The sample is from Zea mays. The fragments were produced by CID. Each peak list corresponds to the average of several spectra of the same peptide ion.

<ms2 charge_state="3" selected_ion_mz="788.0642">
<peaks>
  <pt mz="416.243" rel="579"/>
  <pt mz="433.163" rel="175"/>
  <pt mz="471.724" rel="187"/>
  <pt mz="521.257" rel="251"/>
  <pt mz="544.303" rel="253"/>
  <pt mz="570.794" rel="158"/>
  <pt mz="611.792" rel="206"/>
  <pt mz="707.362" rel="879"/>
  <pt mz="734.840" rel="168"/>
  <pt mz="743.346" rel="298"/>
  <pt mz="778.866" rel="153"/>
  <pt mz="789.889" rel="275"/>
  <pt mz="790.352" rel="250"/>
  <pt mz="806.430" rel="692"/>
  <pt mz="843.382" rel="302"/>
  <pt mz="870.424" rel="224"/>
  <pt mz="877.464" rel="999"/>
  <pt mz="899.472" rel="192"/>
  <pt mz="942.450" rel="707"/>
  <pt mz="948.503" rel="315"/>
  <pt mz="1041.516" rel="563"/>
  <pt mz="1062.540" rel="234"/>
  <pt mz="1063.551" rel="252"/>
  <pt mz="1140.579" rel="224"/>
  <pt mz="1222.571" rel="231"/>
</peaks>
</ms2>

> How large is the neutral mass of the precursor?
2361.171 Da = 3 × (m/z − 1.00728).

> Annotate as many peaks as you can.
y4: 416.24
y5: 544.30
y6: 707.36
y7: 806.43
y8: 877.46
y9: 948.50
y10: 1062.54
y11: 1222.57
y11^2: 611.79
b7: 843.38
b8: 942.45
b9: 1041.52
b10: 1140.58
y10 M+1: 1063.55

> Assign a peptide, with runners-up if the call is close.
QLEM[Oxidation]PIDVVVC[Carbamidomethyl]NAAVYQPTAK [firm]

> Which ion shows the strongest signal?
m/z 877.464: y8, the last 8 residues (AVYQPTAK), charge 1+.

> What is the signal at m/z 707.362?
The annotation at m/z 707.362 is y6, which stands for the last 6 residues (YQPTAK), charge 1+.

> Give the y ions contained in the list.
y4, y5, y6, y7, y8, y9, y10 and y11.

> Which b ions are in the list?
b7, b8, b9 and b10.